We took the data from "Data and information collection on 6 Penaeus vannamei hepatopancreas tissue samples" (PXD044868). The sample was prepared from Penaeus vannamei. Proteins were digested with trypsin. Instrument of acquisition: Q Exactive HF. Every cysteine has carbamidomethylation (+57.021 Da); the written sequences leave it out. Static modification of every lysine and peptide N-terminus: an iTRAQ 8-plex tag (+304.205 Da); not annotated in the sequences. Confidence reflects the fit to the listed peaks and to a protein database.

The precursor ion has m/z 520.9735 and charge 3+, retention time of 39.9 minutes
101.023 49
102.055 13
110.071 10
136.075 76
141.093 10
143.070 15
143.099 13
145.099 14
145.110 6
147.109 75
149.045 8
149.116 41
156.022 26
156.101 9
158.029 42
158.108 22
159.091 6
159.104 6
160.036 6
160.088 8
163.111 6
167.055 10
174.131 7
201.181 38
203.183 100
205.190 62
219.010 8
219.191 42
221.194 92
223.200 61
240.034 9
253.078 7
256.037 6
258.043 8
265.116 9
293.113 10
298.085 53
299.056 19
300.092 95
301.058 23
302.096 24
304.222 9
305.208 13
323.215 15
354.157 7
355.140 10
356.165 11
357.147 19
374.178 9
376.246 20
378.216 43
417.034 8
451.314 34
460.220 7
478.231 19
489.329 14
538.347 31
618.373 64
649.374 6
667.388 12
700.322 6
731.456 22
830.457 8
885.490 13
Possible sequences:
  ALEIYESK, probability 0.99
Mods: only the fixed ones | Calculated monoisotopic mass: 1559.9020 Da | Precursor mass error: -2.2 ppm | Matched intensity: 20% | Species: Penaeus vannamei
Explained peaks:
451.314	y1
538.347	y2
667.388	y3
830.457	y4
376.246	b1
489.329	b2
618.373	b3
731.456	b4
649.374	y3-H2O
102.055	immonium E
136.075	immonium Y